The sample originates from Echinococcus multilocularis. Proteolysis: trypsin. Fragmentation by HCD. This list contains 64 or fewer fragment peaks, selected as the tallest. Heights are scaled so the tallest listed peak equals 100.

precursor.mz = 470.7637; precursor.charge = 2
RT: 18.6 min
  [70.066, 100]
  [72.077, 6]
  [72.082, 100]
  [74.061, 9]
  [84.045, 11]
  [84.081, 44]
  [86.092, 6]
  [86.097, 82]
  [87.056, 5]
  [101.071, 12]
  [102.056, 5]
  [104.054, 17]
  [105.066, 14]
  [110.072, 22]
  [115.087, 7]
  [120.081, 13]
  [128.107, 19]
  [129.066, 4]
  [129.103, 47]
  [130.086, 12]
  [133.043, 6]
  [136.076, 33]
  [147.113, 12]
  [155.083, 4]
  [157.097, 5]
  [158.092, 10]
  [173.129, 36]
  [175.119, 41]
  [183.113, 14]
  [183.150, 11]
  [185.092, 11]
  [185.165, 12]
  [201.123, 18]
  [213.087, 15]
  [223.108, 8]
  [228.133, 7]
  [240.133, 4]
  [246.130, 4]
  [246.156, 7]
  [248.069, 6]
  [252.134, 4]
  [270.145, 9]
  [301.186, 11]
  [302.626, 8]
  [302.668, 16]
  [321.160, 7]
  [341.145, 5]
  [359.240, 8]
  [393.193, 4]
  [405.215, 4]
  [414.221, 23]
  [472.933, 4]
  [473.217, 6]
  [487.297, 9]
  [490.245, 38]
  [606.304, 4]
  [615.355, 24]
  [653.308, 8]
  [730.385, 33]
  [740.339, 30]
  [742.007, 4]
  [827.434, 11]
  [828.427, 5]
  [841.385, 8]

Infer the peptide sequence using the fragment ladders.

For the precursor at m/z 470.7637 in charge state 2+, the neutral mass is 939.513 Da.

y series, read from the C-terminus, starting from water plus a proton (19.018):
y1 175.119: +156.101 = R
y2 246.156: +71.037 = A
y3 359.240: +113.084 = L/I
y4 487.297: +128.057 = Q
y5 615.355: +128.058 = Q
y6 730.385: +115.030 = D
y7 827.434: +97.049 = P
Interval from the last y ion to the full peptide (MH+): 113.09 = L/I

LPDQQLAR matches; calculated mass 939.514 Da. The mass differences alone cannot distinguish L from I.

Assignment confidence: very high, 99%
Marked peaks:
70.066: Imm-P
84.045: Imm-Q-NH3
86.097: Imm-L/I
101.071: Imm-Q
158.092: y1-NH3
175.119: y1
183.150: a2
246.156: y2
341.145: internal-PDQ
359.240: y3
405.215: y7-H2O^2
414.221: y7^2
487.297: y4
615.355: y5
730.385: y6
827.434: y7
Probably co-isolated: VTSYPSMR [z=2] - b2 201.123, y3 393.193, y4 490.245, y5 653.308, y6 740.339, y7 841.385